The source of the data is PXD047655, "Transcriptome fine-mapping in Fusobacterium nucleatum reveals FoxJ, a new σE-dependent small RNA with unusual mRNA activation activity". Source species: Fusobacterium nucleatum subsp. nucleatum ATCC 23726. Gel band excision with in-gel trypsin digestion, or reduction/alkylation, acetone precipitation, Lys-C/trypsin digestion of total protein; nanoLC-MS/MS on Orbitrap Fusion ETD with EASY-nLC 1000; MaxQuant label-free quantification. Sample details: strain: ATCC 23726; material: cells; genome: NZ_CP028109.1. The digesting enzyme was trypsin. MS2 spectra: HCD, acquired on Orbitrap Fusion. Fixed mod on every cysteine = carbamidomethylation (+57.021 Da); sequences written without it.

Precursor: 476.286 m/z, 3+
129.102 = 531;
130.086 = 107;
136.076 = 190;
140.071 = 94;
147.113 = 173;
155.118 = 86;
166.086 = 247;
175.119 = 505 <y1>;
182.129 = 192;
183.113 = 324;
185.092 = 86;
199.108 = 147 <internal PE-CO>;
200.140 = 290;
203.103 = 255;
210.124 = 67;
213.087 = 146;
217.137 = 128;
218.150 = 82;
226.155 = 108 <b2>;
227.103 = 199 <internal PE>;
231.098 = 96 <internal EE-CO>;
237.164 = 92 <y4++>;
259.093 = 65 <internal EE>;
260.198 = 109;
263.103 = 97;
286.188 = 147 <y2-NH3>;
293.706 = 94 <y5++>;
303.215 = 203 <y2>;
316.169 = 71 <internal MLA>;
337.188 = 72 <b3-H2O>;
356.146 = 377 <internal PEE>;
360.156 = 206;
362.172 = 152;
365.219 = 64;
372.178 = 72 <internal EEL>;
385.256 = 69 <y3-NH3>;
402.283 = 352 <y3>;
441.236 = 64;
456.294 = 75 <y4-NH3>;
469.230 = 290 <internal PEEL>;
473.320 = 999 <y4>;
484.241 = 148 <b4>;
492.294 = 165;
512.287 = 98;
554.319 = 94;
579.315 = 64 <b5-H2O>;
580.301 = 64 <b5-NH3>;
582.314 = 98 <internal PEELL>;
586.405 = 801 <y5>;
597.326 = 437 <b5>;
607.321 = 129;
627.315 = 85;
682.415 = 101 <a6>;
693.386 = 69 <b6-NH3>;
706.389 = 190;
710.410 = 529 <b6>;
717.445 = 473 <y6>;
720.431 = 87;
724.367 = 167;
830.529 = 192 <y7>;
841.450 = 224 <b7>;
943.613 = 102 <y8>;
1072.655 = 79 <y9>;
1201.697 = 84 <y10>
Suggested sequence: KPEELLMLAVKR, probability 0.99
Monoisotopic mass: 1425.8378 Da
Intensity explained: 61%
Bond coverage: 10 of 11
Protein match: Large ribosomal subunit protein uL13 (rplM, D5R9X0)
Location: 98-109